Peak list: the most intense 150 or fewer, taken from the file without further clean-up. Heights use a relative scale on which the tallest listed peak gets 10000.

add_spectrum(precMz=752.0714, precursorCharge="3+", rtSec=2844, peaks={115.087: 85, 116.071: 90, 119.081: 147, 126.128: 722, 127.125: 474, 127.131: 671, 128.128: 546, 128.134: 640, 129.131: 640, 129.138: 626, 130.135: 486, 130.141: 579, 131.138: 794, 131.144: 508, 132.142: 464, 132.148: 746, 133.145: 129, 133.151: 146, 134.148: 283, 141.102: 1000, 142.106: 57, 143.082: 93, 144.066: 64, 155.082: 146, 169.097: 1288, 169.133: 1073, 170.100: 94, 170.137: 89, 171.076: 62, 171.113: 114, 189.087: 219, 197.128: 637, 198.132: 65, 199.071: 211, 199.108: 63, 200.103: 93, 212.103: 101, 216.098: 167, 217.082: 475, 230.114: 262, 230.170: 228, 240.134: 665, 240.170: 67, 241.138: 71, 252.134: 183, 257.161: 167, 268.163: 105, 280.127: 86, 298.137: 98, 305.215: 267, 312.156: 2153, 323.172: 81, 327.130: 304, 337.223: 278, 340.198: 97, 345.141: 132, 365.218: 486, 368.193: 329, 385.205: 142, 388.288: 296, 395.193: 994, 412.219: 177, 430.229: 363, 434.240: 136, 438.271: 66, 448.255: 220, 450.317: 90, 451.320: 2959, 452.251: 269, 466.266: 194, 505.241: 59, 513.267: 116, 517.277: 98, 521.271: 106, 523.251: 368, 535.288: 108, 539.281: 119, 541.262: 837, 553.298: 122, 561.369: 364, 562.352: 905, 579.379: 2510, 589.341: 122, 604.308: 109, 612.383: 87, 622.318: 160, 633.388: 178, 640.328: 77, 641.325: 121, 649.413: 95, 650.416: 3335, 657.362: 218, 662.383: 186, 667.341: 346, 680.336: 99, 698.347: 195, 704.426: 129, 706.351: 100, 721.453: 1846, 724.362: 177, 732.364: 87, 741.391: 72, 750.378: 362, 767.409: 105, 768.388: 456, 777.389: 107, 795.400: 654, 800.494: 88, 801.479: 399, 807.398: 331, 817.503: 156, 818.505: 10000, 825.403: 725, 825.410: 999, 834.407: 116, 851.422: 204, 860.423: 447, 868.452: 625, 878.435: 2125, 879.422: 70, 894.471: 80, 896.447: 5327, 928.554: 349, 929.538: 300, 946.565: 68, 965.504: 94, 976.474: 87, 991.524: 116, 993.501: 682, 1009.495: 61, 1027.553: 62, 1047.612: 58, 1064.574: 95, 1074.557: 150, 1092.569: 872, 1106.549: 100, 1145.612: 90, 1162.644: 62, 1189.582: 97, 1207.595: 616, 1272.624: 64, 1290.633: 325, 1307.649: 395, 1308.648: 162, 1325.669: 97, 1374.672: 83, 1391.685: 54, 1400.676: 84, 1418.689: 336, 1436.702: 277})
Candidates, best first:
  TPGPLSSQGAPVDTQPAAQK(tmtpro) 0.99
Mods: a TMTpro tag on K20; Monoisotopic mass: 2253.1926 Da; Explained intensity: 85%; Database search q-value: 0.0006; Taxon: Rattus norvegicus; Stretches of unproven order: T1-P2, G3-L5
Fragment assignments: 115.09 internal AA-CO, 126.13 reporter, 127.13 reporter, 127.13 reporter, 128.13 reporter, 128.13 reporter, 129.13 reporter, 129.14 reporter, 130.14 reporter, 130.14 reporter, 131.14 reporter, 131.14 reporter, 132.14 reporter, 132.15 reporter, 133.15 reporter, 133.15 reporter, 134.15 reporter, 141.10 internal AP-CO, 142.11 internal AP-CO isotope, 143.08 internal AA, 155.08 internal PG, 169.10 internal AP, 169.13 internal PV-CO, 170.10 internal AP isotope, 170.14 internal PV-CO isotope, 171.11 a2, 189.09 internal DT-CO, 197.13 internal PV, 198.13 internal PV isotope, 199.07 internal DT-H2O, 199.11 b2, 200.10 internal AQ, 212.10 internal TQ-H2O, 216.10 internal SQ, 217.08 internal DT, 230.11 internal TQ, 240.13 internal PAA, 241.14 internal PAA isotope, 252.13 internal PGP, 268.16 internal GPL, 305.22 whole tag, 312.16 internal PVD, 327.13 internal DTQ-H2O, 345.14 internal DTQ, 365.22 internal PGPL, 368.19 internal QPAA, 385.21 internal PLSS, 438.27 a5, 448.26 b5-H2O, 451.32 y1, 452.25 internal PGPLS, 466.27 b5, 513.27 internal PLSSQ, 535.29 b6-H2O, 539.28 internal PGPLSS, 541.26 internal PVDTQ, 553.30 b6, 561.37 y2-H2O, 562.35 y2-NH3, 579.38 y2, 622.32 b7-H2O, 633.39 y3-NH3, 640.33 b7, 650.42 y3, 704.43 y4-NH3, 721.45 y4, 750.38 b8-H2O, 768.39 b8, 801.48 y5-NH3, 807.40 b9-H2O, 818.51 y5, 825.41 b9, 868.45 a10, 878.44 b10-H2O, 879.42 b10-NH3, 896.45 b10, 929.54 y6-NH3, 946.57 y6, 965.50 a11, 976.47 b11-NH3, 991.52 y17-NH3 2+, 993.50 b11, 1047.61 y7, 1064.57 a12, 1074.56 b12-H2O, 1092.57 b12, 1145.61 y8-NH3, 1162.64 y8, 1189.58 b13-H2O, 1207.60 b13, 1290.63 b14-H2O, 1418.69 b15-H2O, 1436.70 b15

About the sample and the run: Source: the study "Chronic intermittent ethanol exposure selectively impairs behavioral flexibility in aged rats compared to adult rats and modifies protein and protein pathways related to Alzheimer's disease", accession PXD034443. Organism(s): Rattus norvegicus. Conditions of this sample: material: hippocampus; time: young adult (8 weeks old at start); tmt mix: ethanol gavage and water gavage rats; fraction: 14. Proteins were digested with trypsin. The instrument used was Q Exactive HF.